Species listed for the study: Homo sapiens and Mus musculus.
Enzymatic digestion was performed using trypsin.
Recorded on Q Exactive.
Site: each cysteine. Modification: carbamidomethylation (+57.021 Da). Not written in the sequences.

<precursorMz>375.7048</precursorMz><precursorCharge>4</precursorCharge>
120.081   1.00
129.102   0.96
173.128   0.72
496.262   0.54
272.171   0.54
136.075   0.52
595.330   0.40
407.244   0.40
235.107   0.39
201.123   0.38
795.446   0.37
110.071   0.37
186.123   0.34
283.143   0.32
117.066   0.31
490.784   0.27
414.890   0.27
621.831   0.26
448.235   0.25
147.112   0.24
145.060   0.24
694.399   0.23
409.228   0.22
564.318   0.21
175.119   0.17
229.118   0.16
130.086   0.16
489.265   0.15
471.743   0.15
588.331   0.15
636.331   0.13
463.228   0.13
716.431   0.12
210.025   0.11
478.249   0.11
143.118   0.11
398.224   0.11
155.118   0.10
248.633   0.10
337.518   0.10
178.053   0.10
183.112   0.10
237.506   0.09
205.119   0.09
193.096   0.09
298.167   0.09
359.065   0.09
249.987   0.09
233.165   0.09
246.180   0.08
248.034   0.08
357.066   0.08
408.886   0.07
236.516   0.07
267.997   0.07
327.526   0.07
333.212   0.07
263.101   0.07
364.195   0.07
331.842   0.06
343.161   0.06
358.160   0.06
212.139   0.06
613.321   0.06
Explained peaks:
- 120.081: Imm-F
- 173.128: internal SI-CO
- 496.262: y4
- 272.171: y2
- 595.330: y5
- 235.107: internal DF-CO
- 201.123: internal SI
- 795.446: y7
- 110.071: Imm-H
- 186.123: internal GK
- 117.066: a2
- 490.784: y9^2
- 414.890: y11^3
- 621.831: y11^2
- 145.060: b2
- 694.399: y6
- 409.228: y3
- 564.318: y10^2
- 175.119: y1
- 229.118: internal ID
- 478.249: y4-H2O
- 398.224: y7^2
- 248.633: y4^2
- 183.112: internal SI-H2O
- 205.119: y3^2
- 298.167: y5^2
- 327.526: y9^3
- 263.101: internal DF
- 613.321: y11-NH3^2
Candidate: GSIDFGKTVVSHPR [0.99]
Chemical formula: C66H106N20O20
Calculated monoisotopic mass: 1498.7892 Da
Precursor error: +0.6 ppm
Observed mass: 1498.790 Da
Termini: one end was not made by the enzyme
Residues whose order the peaks leave open: G1-S2, G6-K7